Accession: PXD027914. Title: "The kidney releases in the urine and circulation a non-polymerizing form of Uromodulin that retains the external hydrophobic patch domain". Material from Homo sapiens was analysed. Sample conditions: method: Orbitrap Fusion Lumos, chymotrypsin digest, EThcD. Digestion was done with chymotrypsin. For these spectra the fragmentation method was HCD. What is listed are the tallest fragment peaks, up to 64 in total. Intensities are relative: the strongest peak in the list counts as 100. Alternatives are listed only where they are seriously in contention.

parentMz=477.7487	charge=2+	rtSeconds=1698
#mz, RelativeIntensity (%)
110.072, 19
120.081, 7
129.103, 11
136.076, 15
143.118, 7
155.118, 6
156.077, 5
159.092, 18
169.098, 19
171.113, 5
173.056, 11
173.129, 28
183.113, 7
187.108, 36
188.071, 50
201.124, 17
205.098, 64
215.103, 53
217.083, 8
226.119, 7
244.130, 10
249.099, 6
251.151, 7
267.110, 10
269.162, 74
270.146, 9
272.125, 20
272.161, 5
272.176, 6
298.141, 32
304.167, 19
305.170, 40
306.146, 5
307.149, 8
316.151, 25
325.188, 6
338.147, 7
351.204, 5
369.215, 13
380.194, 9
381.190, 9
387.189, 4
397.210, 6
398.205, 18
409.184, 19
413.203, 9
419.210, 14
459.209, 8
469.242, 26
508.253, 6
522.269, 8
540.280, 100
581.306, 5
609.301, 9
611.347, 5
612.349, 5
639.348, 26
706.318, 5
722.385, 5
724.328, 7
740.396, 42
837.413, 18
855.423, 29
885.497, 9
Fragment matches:
- y2, 269.16
- y3, 398.21
- y4, 469.24
- y5, 540.28
- y6, 639.35
- y7, 740.40
- y8, 855.42
- b2, 215.10
- b3, 316.15
- y2-H2O, 251.15
- y3-H2O, 380.19
- y4-H2O^2, 226.12
- y5-H2O, 522.27
- y7-H2O, 722.39
- y8-H2O, 837.41
- y8-H2O^2, 419.21
- b3-H2O, 298.14
- b4-H2O, 397.21
- a2, 187.11
- internal-VA-CO, 143.12
- internal-VA, 171.11
- internal-TV-CO, 173.13
- internal-TV-H2O, 183.11
- internal-TV, 201.12
- internal-DT, 217.08
- internal-EH-H2O, 249.10
- internal-EH, 267.11
- internal-AAE, 272.13
- internal-TVA, 272.16
- internal-AEH, 338.15
- internal-DTVA, 387.19
- internal-AAEH, 409.18
- Imm-H, 110.07
Interpretation: VDTVAAEHL (prob. 0.99)
Mods: none; Intensity explained: 63%; Cleavages seen: 7 of 8; Measured neutral mass: 953.483 Da; Residues the ladder does not order: H8-L9